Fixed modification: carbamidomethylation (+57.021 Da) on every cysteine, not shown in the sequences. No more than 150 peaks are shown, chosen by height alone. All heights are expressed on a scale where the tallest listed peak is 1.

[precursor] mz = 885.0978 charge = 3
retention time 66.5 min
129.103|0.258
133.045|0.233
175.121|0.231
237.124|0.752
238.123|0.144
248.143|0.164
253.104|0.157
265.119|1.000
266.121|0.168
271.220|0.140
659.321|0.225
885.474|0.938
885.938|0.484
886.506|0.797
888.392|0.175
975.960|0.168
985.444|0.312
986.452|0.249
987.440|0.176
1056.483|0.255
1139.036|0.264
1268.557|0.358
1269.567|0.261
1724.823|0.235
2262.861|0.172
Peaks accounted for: y1 +R (175.12) | y5 (659.32) | y7 +ND (888.39) | y8 +P (985.44) | y9 +A (1056.48) | y11 +PD (1268.56) | y17++ (975.96) | b2 +TY (265.12) | a2 (237.12) | b2 13C (266.12) | y8 13C (986.45) | y11 13C (1269.57)
Suggested sequence: TYLPLDVKPTEQPDAPNDTGYYR - high
Elemental formula: C119H177N29O40 | Error: +0.3 ppm | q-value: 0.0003 | Measured neutral mass: 2652.272 Da | Order taken from the database: T1-Y2, L3-D6, V7-Q12, P13-D14, N17-D18, T19-Y22

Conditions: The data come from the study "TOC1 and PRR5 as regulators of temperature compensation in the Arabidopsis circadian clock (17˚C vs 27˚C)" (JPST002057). Material from Arabidopsis thaliana was analysed. Digestion enzyme: trypsin. Acquisition details: instrument Orbitrap Exploris 480, fragmentation HCD.